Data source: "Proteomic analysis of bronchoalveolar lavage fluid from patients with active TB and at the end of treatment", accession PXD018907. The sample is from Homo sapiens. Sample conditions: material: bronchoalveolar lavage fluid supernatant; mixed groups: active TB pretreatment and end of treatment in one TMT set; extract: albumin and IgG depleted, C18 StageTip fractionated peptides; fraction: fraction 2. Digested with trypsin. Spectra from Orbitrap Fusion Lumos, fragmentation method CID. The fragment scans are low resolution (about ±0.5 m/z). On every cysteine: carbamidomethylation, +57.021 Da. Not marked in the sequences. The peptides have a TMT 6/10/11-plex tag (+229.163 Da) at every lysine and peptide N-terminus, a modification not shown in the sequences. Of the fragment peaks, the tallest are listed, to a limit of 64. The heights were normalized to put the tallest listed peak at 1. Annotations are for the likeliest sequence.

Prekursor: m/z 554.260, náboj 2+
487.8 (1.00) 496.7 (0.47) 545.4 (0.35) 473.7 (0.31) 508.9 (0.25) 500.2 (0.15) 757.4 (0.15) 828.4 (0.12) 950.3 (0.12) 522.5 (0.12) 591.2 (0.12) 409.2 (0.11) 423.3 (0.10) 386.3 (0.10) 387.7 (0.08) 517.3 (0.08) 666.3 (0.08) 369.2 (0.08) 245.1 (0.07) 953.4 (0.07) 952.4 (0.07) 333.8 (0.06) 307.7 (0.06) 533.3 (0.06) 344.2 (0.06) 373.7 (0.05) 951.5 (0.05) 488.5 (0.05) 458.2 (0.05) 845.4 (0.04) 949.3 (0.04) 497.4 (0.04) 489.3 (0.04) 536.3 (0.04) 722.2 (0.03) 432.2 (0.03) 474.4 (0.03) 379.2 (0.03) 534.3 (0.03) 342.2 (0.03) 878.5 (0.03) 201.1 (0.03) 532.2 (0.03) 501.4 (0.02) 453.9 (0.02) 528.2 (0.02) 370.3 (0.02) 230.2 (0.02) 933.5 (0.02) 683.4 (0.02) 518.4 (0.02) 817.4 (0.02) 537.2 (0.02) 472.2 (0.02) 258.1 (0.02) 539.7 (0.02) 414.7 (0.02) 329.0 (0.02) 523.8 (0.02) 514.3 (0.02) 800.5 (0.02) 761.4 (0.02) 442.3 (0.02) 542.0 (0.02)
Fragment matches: 487.8 = b6 2+; 545.4 = parent-H2O 2+; 500.2 = b2-NH3; 757.4 = b4-NH3; 828.4 = b5-NH3; 591.2 = y5; 423.3 = b5 2+; 386.3 = b1; 387.7 = b4 2+; 517.3 = b2; 245.1 = y2-H2O; 845.4 = b5; 722.2 = y6; 501.4 = b2-NH3 isotope; 518.4 = b2 isotope
Best match: RMPCAED (fairly high, 95%)
Calculated monoisotopic mass: 1106.5052 Da
Taxon: Homo sapiens
Neutral mass: 1106.505 Da
Residues the ladder does not order: P3-C4